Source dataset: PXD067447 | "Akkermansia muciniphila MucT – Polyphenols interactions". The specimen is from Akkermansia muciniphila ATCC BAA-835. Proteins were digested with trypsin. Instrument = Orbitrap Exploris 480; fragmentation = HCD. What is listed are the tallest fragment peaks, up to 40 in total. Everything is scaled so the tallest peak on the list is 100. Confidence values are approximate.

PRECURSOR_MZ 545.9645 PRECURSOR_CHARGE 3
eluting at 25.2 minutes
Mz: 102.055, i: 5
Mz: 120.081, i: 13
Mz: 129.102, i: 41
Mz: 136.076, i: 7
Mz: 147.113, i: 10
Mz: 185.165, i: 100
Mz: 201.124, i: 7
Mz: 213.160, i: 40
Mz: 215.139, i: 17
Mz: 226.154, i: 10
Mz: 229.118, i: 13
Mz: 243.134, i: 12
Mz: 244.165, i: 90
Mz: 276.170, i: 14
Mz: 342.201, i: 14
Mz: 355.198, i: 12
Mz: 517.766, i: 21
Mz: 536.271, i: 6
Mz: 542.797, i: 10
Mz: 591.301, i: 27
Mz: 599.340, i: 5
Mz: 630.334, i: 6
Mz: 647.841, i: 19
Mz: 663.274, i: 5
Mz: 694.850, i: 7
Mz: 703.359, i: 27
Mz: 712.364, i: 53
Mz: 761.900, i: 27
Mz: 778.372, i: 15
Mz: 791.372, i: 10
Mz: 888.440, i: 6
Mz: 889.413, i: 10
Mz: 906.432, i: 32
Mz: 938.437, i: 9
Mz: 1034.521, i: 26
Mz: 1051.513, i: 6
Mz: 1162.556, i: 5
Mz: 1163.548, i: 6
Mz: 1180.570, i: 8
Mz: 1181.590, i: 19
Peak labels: 147.113 = y1, 244.165 = y2, 536.271 = y4, 778.372 = y6, 906.432 = y7, 1034.521 = y8, 517.766 = y8²⁺, 1181.590 = y9, 591.301 = y9²⁺, 647.841 = y10²⁺, 712.364 = y11²⁺, 761.900 = y12²⁺, 213.160 = b2, 342.201 = b3, 129.102 = y1-H2O, 226.154 = y2-H2O, 355.198 = y3-H2O, 703.359 = y11-H2O²⁺, 185.165 = a2, 201.124 = internal VE-CO, 215.139 = internal EL-CO, 229.118 = internal VE, 243.134 = internal EL, 276.170 = internal FK, 102.055 = imm E, 120.081 = imm F, 136.076 = imm Y
Top candidate: IVELFKQNQYEPK
How sure: confident
Chemical formula: C76H118N18O22
Precursor mass error: +3.0 ppm
Explained intensity: 88%
Backbone bonds with an ion: 10 of 12